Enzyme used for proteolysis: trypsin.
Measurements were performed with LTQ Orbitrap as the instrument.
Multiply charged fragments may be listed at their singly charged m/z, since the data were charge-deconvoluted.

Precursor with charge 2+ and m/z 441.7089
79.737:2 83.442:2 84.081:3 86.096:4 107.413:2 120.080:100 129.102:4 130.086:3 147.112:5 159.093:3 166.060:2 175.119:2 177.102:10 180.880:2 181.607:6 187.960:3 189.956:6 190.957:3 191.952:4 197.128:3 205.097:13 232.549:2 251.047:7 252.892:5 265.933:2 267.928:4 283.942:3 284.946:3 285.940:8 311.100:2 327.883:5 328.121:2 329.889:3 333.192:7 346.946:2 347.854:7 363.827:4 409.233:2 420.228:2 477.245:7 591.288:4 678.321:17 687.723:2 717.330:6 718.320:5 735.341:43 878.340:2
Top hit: FGSNGSWK (0.99)
Formula: C40H55N11O12
Calculated monoisotopic mass: 881.4032 Da
Share of listed intensity explained: 69%
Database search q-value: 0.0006
From protein: Major outer sheath protein (TDE_0405, F7IWF6)
Order not shown by the fragments: none
Peak assignments:
imm(K-17): 84.081
imm(F): 120.080
y(1)-18: 129.102
y(1)-17: 130.086
y(1): 147.112
imm(W): 159.093
a(2): 177.102
b(2): 205.097
y(2): 333.192
y(3): 420.228
y(4): 477.245
y(5): 591.288
y(6): 678.321
y(7)-18: 717.330
y(7)-17: 718.320
y(7): 735.341